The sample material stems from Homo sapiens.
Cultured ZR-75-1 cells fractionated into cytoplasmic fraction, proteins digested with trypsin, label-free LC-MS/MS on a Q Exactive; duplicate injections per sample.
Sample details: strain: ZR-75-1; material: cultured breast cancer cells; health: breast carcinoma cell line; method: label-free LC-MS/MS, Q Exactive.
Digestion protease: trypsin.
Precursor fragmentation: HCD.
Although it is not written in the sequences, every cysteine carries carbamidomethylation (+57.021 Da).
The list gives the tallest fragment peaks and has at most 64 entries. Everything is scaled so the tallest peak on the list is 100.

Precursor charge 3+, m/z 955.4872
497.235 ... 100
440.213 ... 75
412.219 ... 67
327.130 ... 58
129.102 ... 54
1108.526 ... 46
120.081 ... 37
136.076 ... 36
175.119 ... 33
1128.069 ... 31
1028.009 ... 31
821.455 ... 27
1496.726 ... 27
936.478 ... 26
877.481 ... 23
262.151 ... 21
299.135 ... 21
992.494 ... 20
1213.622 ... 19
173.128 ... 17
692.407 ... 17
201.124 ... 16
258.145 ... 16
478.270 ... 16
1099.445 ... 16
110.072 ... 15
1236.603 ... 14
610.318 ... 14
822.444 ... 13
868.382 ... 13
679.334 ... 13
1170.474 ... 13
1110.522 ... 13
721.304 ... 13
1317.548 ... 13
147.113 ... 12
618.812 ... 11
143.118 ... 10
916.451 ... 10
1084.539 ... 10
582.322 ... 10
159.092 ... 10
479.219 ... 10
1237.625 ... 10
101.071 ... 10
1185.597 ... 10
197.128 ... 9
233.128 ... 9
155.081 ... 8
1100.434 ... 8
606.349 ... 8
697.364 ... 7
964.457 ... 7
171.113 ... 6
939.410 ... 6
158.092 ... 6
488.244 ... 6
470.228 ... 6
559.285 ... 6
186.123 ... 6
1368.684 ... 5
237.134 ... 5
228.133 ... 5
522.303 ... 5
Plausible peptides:
* (pyro)-QTGGLGISIAGGKGSTPYKGDDEGIFISR [very high]
Mass error: +1.6 ppm
Matched intensity: 69%
Observed mass: 2863.440 Da
Order taken from the database: Q1-G4, S8-I9, G11-T16, P17-Y18, G20-D21, G24-I25, F26-I27
Ions assigned:
immonium Q: 101.07
immonium F: 120.08
immonium Y: 136.08
GL-28 internal: 143.12
y1-17: 158.09
GL internal: 171.11
IS-28 internal: 173.13
y1: 175.12
GK internal: 186.12
IS internal: 201.12
GGL internal: 228.13
GIS internal: 258.15
y2: 262.15
a4: 299.14
b4: 327.13
a5: 412.22
b5: 440.21
b6-18: 479.22
b6: 497.24
y4: 522.30
a7: 582.32
b7: 610.32
y11^2+: 618.81
b8-18: 679.33
y6: 692.41
y7: 821.46
y8: 936.48
y19^2+: 992.49
y20^2+: 1028.01
y10: 1108.53
y22^2+: 1128.07
y28-17^2+: 1368.68
y13: 1496.73